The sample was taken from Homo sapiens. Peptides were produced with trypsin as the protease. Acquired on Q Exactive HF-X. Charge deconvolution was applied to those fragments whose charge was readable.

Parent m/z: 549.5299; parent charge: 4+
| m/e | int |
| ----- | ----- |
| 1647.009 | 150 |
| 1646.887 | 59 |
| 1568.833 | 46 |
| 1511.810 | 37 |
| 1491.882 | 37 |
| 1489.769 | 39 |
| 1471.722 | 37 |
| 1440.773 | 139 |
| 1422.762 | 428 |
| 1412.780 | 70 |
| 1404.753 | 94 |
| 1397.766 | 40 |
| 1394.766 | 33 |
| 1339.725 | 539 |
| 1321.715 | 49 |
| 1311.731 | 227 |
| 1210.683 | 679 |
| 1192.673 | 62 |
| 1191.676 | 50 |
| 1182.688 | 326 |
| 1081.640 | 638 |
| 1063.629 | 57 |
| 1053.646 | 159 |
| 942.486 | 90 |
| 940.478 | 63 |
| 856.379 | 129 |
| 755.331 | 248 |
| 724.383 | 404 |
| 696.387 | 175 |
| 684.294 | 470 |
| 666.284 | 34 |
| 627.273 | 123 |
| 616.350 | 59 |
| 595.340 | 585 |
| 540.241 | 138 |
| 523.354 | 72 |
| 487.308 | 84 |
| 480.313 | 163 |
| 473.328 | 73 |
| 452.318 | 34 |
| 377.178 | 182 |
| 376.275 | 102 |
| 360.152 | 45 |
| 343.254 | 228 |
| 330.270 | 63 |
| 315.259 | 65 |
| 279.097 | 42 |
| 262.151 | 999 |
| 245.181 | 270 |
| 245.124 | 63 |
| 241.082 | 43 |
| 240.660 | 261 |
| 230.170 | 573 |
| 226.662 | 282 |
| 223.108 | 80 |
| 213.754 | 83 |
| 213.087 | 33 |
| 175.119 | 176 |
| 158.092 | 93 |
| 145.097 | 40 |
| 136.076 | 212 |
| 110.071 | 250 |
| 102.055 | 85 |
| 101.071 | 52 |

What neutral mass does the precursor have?
By the relation M = (m/z − 1.00728) × 4, M is 2194.090 Da.

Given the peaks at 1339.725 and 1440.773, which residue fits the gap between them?
The gap is 101.048, which matches threonine (T), residue mass 101.048.

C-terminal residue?
Arginine, R.

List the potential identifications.
(+229.16)-LHDEK(+229.16)EETAGSYDSR
Certainty: 99%

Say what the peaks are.
  102.055 E immonium
  110.071 H immonium
  136.076 Y immonium
  158.092 y1-NH3
  175.119 y1
  230.170 intact tag
  240.660 b2 2+
  245.124 y2-NH3
  262.151 y2
  279.097 internal YD
  315.259 a1
  343.254 b1
  360.152 y3-NH3
  377.178 y3
  452.318 a2
  480.313 b2
  487.308 internal EK(+229.16)
  540.241 y4
  595.340 b3
  616.350 internal EK(+229.16)E
  627.273 y5
  666.284 y6-H2O
  684.294 y6
  696.387 a4
  724.383 b4
  755.331 y7
  856.379 y8
  1053.646 a5
  1063.629 b5-H2O
  1081.640 b5
  1182.688 a6
  1192.673 b6-H2O
  1210.683 b6
  1311.731 a7
  1321.715 b7-H2O
  1339.725 b7
  1412.780 a8
  1422.762 b8-H2O
  1440.773 b8
  1471.722 y11
  1511.810 b9
  1568.833 b10

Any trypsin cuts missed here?
The number of missed sites is 1: after K5.

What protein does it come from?
Protein diaphanous homolog 1 (DIAPH1, O60610), residues 198 to 212.

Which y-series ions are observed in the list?
y1, y2, y3, y4, y5, y6, y7, y8 and y11.